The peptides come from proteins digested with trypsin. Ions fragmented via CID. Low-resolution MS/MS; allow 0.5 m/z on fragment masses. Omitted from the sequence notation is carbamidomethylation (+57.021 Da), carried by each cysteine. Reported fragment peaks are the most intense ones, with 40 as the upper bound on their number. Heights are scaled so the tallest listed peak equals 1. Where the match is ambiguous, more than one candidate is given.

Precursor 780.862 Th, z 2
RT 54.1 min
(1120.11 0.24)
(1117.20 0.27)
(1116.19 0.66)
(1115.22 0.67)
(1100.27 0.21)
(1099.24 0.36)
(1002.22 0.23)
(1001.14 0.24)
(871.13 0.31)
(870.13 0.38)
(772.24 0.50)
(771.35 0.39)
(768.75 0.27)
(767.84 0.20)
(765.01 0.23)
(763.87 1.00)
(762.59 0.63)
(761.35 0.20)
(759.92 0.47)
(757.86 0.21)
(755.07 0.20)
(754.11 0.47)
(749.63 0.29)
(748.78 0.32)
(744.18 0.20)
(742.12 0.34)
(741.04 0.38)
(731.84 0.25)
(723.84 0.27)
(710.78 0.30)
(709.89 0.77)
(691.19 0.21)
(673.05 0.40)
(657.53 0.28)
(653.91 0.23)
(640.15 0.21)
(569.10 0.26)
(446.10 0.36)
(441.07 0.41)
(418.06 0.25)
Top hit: AAM(ox)GVNMETAQFFK, almost certain, 98%
Mods: oxidation on M3
Molecular formula: C68H105N17O21S2
Calculated mass: 1559.7112 Da
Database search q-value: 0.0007
Observed mass: 1559.709 Da
Order not fixed by the main ion series: M3-V5, F12-K14
Assigned peaks: 418.06 -> a5 | 441.07 -> y3 | 446.10 -> b5 | 569.10 -> y4 | 640.15 -> y5 | 673.05 -> b7-H2O | 691.19 -> b7 | 709.89 -> y12^2 | 741.04 -> y6 | 870.13 -> y7 | 1001.14 -> y8 | 1115.22 -> y9 | 1120.11 -> b11